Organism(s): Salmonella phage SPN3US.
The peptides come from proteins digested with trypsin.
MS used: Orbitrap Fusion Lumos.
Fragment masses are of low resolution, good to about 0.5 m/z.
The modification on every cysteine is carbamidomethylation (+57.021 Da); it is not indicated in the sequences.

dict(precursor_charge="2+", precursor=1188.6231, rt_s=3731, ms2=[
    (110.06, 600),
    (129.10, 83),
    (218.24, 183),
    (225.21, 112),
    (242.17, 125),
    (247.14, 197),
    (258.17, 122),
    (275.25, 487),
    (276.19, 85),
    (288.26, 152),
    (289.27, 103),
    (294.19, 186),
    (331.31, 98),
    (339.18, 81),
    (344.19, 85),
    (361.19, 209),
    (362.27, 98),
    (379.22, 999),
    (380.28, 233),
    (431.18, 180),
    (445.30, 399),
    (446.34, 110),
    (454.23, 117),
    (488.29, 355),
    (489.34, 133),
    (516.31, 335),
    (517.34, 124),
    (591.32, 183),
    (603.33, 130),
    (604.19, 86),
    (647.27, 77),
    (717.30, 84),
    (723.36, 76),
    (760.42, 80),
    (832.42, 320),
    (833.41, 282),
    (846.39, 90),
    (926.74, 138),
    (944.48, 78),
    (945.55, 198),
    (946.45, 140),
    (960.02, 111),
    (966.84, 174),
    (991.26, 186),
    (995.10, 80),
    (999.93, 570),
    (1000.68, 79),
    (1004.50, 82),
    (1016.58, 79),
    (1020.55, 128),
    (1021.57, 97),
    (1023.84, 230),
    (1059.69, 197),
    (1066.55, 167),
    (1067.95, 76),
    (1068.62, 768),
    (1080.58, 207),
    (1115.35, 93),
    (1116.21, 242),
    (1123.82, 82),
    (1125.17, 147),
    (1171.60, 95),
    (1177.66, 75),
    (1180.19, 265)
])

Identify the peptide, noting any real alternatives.
IQHHSNDIAALRPYLSDNLAK - secure

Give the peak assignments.
immonium H (110.06); y1-H2O (129.10); y2 (218.24); b2-NH3 (225.21); b2 (242.17); y3 (331.31); b3-H2O (361.19); b3 (379.22); b3 iso1 (380.28); y4 (445.30); y4 iso1 (446.34); a4 (488.29); b4 (516.31); b4 iso1 (517.34); b5 (603.33); y6 (647.27); b6 (717.30); y7 (760.42); b7 (832.42); b8 (945.55); b8 iso1 (946.45); y18++ (999.93); b9 (1016.58); y9 (1020.55); y9 iso1 (1021.57); y19++ (1067.95)

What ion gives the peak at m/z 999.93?
It is y18++ at m/z 999.93: the last 18 residues (HSNDIAALRPYLSDNLAK), charge 2+.

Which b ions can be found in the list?
b2, b3, b4, b5, b6, b7, b8 and b9.

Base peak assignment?
The identity of the m/z 379.22 peak is b3: the first 3 residues (IQH), charge 1+.